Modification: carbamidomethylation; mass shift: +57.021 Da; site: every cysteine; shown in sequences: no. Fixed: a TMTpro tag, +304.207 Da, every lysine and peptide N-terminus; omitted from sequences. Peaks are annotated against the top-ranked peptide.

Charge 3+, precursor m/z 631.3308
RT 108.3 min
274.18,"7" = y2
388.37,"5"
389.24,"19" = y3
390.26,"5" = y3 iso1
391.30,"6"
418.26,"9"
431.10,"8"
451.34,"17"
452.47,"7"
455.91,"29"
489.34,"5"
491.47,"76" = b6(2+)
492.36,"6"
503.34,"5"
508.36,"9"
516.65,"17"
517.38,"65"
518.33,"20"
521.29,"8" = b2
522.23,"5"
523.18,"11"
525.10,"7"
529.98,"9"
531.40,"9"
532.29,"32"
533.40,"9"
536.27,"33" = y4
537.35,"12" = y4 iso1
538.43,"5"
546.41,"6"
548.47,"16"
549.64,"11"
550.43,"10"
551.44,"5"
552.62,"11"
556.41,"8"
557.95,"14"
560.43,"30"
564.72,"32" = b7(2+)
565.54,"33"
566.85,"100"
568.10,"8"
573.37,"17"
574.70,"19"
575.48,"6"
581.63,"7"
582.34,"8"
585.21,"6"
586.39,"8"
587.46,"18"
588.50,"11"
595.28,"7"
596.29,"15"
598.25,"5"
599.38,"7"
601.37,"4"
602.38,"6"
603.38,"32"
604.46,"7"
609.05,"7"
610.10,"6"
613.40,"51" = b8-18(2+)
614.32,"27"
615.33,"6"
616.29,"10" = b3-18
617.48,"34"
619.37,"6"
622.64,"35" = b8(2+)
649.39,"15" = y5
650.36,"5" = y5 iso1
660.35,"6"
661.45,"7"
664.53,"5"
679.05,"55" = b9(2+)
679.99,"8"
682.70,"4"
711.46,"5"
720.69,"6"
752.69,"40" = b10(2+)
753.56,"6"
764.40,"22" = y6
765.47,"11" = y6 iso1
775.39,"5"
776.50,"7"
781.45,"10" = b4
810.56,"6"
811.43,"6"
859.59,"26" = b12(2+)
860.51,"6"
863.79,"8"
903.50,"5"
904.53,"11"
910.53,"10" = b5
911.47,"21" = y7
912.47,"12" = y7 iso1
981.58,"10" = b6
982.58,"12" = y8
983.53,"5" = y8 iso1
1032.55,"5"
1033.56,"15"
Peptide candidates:
- SELFEAFDLFDVR | almost certain
PTMs: only the fixed ones; Elemental formula: C82[13C]7H131N17[15N]2O26; Precursor error: +0.9 ppm; Bonds covered: 10 of 12; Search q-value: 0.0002; Protein: Guanine nucleotide exchange factor VAV3 (VAV3, Q9UKW4)

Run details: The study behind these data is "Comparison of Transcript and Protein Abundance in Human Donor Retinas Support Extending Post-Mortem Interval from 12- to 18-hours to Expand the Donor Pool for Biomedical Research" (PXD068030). The sample derives from Homo sapiens. The sample: material: retina (macular punch inferior to fovea); mixed in multiplex: post-mortem interval 12 h and 18 h, 7 donors; fraction: high pH fraction 29% acetonitrile. Peptides were produced with trypsin as the protease. Spectra were recorded on Orbitrap Eclipse using CID fragmentation. Fragment tolerance: 0.5 m/z.